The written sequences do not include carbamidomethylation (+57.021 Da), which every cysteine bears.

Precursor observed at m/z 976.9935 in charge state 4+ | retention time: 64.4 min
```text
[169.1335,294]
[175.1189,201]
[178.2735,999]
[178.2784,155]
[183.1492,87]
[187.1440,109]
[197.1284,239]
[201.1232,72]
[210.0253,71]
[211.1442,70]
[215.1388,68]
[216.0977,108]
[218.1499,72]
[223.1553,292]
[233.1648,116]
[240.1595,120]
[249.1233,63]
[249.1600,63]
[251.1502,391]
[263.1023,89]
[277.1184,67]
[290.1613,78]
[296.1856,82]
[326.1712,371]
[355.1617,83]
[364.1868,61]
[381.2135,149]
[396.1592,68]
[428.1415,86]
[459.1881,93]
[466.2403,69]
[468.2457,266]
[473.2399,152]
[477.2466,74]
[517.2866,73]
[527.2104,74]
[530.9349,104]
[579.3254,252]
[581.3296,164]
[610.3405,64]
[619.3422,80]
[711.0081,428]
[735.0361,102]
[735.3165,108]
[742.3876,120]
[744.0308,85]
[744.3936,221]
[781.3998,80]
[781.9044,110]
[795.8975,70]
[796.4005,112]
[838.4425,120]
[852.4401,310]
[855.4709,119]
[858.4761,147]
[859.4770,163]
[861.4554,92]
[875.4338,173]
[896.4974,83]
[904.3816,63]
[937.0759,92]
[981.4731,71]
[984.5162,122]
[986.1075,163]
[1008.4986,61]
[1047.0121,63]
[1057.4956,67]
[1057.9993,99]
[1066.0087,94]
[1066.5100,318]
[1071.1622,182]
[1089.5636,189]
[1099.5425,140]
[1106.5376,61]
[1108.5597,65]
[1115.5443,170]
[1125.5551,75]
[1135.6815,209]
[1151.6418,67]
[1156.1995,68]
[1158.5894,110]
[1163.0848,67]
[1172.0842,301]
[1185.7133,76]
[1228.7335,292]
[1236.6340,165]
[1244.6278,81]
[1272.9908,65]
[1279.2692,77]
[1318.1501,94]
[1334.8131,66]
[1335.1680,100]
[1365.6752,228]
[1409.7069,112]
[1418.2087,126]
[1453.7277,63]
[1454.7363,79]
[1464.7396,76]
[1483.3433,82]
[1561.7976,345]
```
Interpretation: HLTNLYLEDKPEHISQ[Ammonia-loss]DDVLPVEFLTMYISYAK
Chance of being right: 0.70
Other possibilities: something else - 0.30
Fragment annotation:
- 201.1232: y2-NH3
- 218.1499: y2
- 223.1553: a2
- 251.1502: b2
- 326.1712: internal PVE
- 364.1868: y3-NH3
- 381.2135: y3
- 396.1592: internal TMY
- 466.2403: b4
- 468.2457: y4
- 473.2399: internal PVEF
- 477.2466: internal PEHI
- 530.9349: b13+++
- 579.3254: b5
- 581.3296: y5
- 742.3876: b6
- 744.3936: y6
- 781.3998: y13++
- 781.9044: y13++ iso1
- 795.8975: b13++
- 796.4005: b13++ iso1
- 838.4425: b7-NH3
- 852.4401: b14++
- 855.4709: b7
- 875.4338: y7
- 984.5162: b8
- 1057.4956: b18-H2O++
- 1057.9993: b18-H2O++ iso1
- 1066.5100: b18++
- 1089.5636: y9
- 1099.5425: b9
- 1236.6340: y10
- 1335.1680: b23++
- 1365.6752: y11
- 1453.7277: b12
- 1454.7363: b12 iso1
- 1464.7396: y12
- 1561.7976: y13

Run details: Sampled organism(s): Saccharomyces cerevisiae. Sample conditions: run type: fraction series; material: purified MCM2-7 double hexamer-Sld3/Sld7 protein complex; treatment: BS3 crosslinking; dose: 5 mM BS3; extract: tryptic peptides, size exclusion enriched crosslinked peptides; fraction: SEC fraction 5. Proteins were proteolysed with trypsin. Instrument: Orbitrap Fusion Lumos.